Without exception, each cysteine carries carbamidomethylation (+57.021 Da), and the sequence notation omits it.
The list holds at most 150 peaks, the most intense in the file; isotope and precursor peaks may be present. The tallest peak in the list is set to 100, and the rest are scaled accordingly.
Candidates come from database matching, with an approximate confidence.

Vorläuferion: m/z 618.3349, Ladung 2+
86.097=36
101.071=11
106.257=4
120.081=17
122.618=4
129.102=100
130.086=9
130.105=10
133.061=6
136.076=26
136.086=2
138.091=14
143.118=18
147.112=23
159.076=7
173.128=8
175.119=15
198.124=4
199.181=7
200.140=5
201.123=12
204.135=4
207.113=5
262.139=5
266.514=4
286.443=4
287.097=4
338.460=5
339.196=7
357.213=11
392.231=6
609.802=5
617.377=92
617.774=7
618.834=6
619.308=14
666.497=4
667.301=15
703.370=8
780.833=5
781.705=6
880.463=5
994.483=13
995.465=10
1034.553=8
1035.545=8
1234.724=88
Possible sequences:
1. KLDVIGANYDK (confidence 99%)
Elemental formula: C55H90N14O18; Share of listed intensity explained: 36%; Bonds covered: 5 of 10; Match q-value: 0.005; Protein: Tetratricopeptide repeat protein (SAMN05444388_101584, A0A1M5GVF3); Position in protein: 118-128; Taxon: Flavobacterium johnsoniae; Observed mass: 1234.655 Da; Residues whose order the peaks leave open: K1-L2, V4-I5, G6-Y9
Peak identities: 86.097 [imm L/I]; 129.102 [y1-18]; 130.086 [y1-17]; 130.105 [y1-18+i]; 136.076 [imm Y]; 147.112 [y1]; 262.139 [y2]; 357.213 [b3]; 667.301 [y6]; 994.483 [y9]

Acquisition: The sample material stems from Flavobacterium johnsoniae. Recorded for this sample: strain: CJ1827 (streptomycin-resistant derivative of ATCC 17061); material: cell lysate; medium: Casitone Yeast Extract (CYE); extract: anti-GFP co-immunoprecipitation after DSSO cross-linking. For digestion, trypsin was used. Tandem mass spectra were obtained on Q Exactive Plus. Fragment m/z values are singly charged equivalents where a charge could be assigned, and as recorded otherwise.